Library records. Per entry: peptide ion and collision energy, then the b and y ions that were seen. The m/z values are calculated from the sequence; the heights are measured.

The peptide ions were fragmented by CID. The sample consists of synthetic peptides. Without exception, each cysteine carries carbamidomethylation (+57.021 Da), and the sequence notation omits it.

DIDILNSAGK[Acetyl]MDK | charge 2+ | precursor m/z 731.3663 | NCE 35
229.118	6	b2+
262.140	6	y2+
344.145	35	b3+
393.180	29	y3+
457.229	47	b4+
503.255	2	y9++
559.797	3	y10++
563.286	11	y4+
570.313	46	b5+
600.800	1	b11++
617.311	19	y11++
620.307	55	y5+
658.314	1	b12++
673.853	3	y12++
684.356	21	b6+
691.344	31	y6+
771.388	16	b7+
778.376	41	y7+
842.425	23	b8+
892.419	100	y8+
899.447	6	b9+
1005.503	80	y9+
1069.552	28	b10+
1118.587	12	y10+
1200.593	12	b11+
1233.614	15	y11+
1315.620	11	b12+

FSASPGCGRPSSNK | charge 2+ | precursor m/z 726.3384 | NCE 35
235.108	5	b2+
261.156	2	y2+
306.145	1	b3+
348.188	7	y3+
393.177	10	b4+
453.217	2	y8++
481.727	4	y9++
530.254	95	y10++
532.273	21	y5+
547.251	2	b6+
573.770	48	y11++
609.288	30	y12++
653.286	24	b13++
688.374	3	y6+
707.282	4	b7+
745.395	14	y7+
905.426	7	y8+
920.404	27	b9+
962.447	14	y9+
1059.500	100	y10+
1104.489	3	b11+
1146.532	11	y11+
1191.521	3	b12+
1217.569	4	y12+
1304.601	2	y13+
1305.564	6	b13+

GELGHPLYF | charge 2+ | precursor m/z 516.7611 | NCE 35
166.086	28	y1+
187.071	13	b2+
296.148	2	b6++
300.155	7	b3+
329.150	42	y2+
338.676	2	y5++
357.177	3	b4+
367.187	5	y6++
423.729	17	y7++
434.222	44	b8++
442.234	4	y3+
488.250	25	y8++
494.236	41	b5+
539.286	14	y4+
676.345	3	y5+
704.373	46	b7+
733.367	23	y6+
846.451	29	y7+
867.436	100	b8+

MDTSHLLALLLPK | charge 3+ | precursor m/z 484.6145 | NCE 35
179.128	1	y3++
244.166	4	y2+
247.075	7	b2+
327.731	2	y6++
343.152	5	b6++
348.122	2	b3+
357.250	6	y3+
384.273	1	y7++
399.694	3	b7++
435.154	4	b4+
440.815	7	y8++
470.334	8	y4+
509.345	4	y9++
548.297	2	b10++
552.861	4	y10++
572.213	3	b5+
583.418	6	y5+
603.384	39	y11++
604.839	17	b11++
653.365	6	b12++
654.455	12	y6+
660.898	100	y12++
685.297	2	b6+
767.539	5	y7+
869.419	3	b8+
982.503	2	b9+